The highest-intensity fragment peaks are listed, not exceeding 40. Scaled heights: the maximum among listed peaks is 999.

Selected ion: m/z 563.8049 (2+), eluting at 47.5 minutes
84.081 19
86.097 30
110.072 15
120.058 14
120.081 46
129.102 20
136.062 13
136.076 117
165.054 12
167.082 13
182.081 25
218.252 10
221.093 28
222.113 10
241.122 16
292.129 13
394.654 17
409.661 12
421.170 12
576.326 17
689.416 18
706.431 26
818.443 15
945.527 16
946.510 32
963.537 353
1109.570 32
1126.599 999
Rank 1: YGAEIVRRY (very high)
Molecular formula: C51H79N15O14
Error: +1.9 ppm
Backbone bonds with an ion: 5 of 8
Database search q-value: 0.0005
Protein: Carbohydrate sulfotransferase 14 (CHST14, Q8NCH0)
Organism: Homo sapiens
Measured neutral mass: 1125.595 Da
Peak annotations: 1126.60 [parent], 963.54 [y8], 136.08 [Imm-Y], 946.51 [y8-NH3], 86.10 [Imm-L/I], 221.09 [b2], 706.43 [y5], 182.08 [y1], 576.33 [y4-NH3], 945.53 [b8], 818.44 [y6-NH3], 292.13 [b3], 421.17 [b4]

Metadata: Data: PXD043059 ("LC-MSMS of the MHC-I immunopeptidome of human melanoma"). Species sampled: Homo sapiens. Experimental condition: extract: MHC class I immunoprecipitated peptides. Which protease was used? None; the peptides were measured undigested. Instrument: orbitrap.